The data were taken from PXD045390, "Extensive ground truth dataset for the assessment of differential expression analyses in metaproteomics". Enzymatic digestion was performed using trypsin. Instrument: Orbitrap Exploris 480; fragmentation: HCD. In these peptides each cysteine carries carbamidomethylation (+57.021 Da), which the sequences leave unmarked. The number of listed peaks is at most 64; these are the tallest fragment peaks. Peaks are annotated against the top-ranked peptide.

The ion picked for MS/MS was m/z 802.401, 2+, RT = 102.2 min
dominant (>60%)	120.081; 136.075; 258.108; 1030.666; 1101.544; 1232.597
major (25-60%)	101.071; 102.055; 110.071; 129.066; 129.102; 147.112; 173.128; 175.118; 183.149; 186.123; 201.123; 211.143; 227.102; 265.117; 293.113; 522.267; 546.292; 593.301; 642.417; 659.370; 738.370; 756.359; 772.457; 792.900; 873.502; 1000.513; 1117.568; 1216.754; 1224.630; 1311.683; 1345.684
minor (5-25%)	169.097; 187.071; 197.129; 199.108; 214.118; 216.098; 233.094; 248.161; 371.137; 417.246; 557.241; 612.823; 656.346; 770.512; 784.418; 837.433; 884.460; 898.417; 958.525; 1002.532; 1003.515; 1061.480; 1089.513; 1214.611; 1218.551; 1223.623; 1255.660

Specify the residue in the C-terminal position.
Lysine [K].

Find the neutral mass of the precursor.
The neutral mass is 1602.787 Da, from (m/z − 1.00728) × 2.

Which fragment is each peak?
y1+ +K 147.112; y7+ 837.433; y9+ +TY 1101.544; y11+ +PI 1311.683; y11++ 656.346; b2+ +YE 293.113; y1-H2O+ 129.102; a2+ 265.117; imm E 102.055; imm Y 136.075

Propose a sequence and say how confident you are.
1) YEPITYGEYIDLK, very likely
Likely also present: AGEIDDETLLELER, charge 2, m/z 801.90; its peaks: b2+ 129.066; y1+ 175.118; b3+ 258.108; y3+ 417.246; y5+ 659.370; y6+ 772.457; y7+ 873.502; y9+ 1117.568; y10+ 1232.597; y11+ 1345.684